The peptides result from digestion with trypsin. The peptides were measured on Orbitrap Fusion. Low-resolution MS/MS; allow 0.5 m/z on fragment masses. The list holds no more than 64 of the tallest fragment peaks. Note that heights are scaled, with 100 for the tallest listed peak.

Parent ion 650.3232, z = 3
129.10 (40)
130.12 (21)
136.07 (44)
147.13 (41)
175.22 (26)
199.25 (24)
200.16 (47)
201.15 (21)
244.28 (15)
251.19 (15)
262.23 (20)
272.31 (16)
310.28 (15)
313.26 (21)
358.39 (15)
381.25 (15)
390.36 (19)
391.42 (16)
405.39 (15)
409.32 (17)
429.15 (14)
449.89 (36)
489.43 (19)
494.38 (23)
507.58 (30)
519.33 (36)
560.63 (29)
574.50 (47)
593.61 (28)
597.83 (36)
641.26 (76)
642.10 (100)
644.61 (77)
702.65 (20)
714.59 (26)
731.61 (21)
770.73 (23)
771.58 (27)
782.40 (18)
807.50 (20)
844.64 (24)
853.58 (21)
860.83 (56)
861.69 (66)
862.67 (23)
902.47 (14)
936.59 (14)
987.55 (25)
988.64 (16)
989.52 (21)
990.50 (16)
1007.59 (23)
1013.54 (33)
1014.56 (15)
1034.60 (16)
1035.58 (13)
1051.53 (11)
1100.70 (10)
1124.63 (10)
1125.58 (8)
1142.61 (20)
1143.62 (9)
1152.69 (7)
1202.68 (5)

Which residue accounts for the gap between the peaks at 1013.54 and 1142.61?
That is a gap of 129.07, so it matches glutamate (E) (residue mass 129.04).

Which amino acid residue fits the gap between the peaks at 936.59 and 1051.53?
They sit 114.94 apart, and that matches aspartate (D) (residue mass 115.03).

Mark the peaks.
y1 147.13
y2 262.23
y4 519.33
y7(2+) 449.89
y8 1013.54
y8(2+) 507.58
y9 1142.61
y12(2+) 714.59
y15(3+) 597.83
b3 272.31
b4 409.32
b8 807.50
b9 936.59
b10 1051.53
b15(2+) 844.64
y1-18 129.10
a5 494.38
a3 or y2-18 244.28
precursor-18(3+) 644.61
Imm-Y 136.07
y8+i 1014.56
y9+i 1143.62

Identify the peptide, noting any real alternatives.
1) ASLHLTAIEDSEYKEDK - high

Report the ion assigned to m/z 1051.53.
mz=1051.53; ion=b10; description=the first 10 residues (ASLHLTAIED), charge 1+